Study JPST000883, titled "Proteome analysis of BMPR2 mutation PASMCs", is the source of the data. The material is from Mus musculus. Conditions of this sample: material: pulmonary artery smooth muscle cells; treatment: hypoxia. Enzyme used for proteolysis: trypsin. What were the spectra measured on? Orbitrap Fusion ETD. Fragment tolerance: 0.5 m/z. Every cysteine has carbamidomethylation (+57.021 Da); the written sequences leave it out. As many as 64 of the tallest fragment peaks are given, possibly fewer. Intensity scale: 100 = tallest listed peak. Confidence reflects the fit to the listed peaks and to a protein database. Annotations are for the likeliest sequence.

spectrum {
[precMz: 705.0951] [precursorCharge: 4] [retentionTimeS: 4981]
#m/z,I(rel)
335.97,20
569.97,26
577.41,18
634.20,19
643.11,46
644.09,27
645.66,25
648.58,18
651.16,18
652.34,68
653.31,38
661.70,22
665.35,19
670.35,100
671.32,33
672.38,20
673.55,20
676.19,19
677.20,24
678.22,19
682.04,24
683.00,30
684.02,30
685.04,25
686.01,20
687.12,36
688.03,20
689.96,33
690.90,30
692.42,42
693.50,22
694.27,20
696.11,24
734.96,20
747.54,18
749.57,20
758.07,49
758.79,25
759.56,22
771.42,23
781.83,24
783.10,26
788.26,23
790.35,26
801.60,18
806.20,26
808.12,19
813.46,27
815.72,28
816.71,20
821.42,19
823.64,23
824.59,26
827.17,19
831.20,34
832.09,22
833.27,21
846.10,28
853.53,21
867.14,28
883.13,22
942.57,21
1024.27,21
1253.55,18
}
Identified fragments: 652.34 = y12++ or y6-H2O; 670.35 = y6; 671.32 = y6 M+1; 692.42 = b13-H2O++; 758.07 = b14++; 758.79 = y14++; 771.42 = y7; 831.20 = b15++; 867.14 = b16++; 1024.27 = b19++
Rank 1: YTPCGAGSYTIMVLFADQATPTSPIR
Certainty: uncertain